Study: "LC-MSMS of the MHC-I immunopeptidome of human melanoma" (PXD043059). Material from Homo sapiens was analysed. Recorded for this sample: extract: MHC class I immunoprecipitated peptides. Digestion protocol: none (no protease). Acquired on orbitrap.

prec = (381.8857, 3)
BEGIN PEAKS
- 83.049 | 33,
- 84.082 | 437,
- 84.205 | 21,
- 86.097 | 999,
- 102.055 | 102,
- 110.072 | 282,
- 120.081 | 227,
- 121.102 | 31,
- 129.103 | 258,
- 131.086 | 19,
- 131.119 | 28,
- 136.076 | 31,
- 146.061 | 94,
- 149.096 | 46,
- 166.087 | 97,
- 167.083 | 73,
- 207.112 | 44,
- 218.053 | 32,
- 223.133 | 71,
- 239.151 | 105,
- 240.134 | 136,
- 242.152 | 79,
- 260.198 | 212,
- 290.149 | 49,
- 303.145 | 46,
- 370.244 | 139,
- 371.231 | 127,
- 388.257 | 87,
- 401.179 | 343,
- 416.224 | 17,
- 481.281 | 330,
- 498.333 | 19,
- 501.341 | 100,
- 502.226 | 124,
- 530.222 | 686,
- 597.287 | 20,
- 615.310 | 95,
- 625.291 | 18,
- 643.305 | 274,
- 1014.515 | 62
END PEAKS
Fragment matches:
86.10 → imm(L/I)
530.22 → b4
84.08 → imm(K-NH3)
401.18 → b3
643.31 → b5
260.20 → y2
370.24 → y3-H2O
371.23 → y3-NH3
502.23 → a4
102.06 → imm(E)
501.34 → y4
615.31 → a5
388.26 → y3
242.15 → IQ internal
625.29 → b5-H2O
Peptide: REDELIQKI (0.98)
Monoisotopic mass: 1142.6295 Da
Bonds covered: 5 of 8
Protein: bMERB domain-containing protein 1 (BMERB1, Q96MC5)
Residues: 112-120
Residues whose order the peaks leave open: R1-D3, K8-I9